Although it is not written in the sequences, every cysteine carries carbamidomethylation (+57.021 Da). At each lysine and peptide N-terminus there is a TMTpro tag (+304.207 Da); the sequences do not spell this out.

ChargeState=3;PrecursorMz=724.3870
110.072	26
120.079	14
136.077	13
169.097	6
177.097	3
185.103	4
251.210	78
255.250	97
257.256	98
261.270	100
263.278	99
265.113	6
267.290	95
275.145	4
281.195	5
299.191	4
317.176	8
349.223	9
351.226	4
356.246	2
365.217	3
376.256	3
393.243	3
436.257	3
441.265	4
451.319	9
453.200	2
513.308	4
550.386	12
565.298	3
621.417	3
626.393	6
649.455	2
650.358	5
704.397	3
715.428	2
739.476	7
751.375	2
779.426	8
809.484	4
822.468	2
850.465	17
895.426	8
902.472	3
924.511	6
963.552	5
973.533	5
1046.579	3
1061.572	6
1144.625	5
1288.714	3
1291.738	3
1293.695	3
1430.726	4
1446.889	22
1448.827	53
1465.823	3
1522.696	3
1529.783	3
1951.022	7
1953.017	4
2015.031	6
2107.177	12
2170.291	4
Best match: MLTEAIM(ox)HDCVVK
ID confidence: 90%
Modified residues: oxidation on M7
Monoisotopic mass: 2170.1445 Da
Intensity explained: 11%
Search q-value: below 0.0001
Precursor neutral mass: 2170.139 Da
Order not shown by the fragments: L2-E4
Assignments: Imm-H = 110.072, b1 = 436.257, y1 = 451.319, y2 = 550.386, y3 = 649.455, b4 = 779.426, y4 = 809.484, a5 = 822.468, b5 = 850.465, y5 = 924.511, b6 = 963.552, b7-CH4SO = 1046.579, y6 = 1061.572, b10 = 1522.696

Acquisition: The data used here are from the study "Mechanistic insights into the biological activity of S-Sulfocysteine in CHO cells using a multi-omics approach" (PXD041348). organism=Cricetulus griseus. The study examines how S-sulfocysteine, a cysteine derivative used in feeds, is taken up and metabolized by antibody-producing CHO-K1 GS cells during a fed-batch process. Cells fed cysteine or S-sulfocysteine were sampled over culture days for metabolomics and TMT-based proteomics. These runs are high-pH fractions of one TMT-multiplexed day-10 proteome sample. Recorded for this sample: run type: fraction series; strain: CHO-K1 GS; material: cells; extract: tryptic peptides, high pH reversed-phase fraction; fraction: fraction 3. Cleavage enzyme: trypsin. Instrument = timsTOF Pro.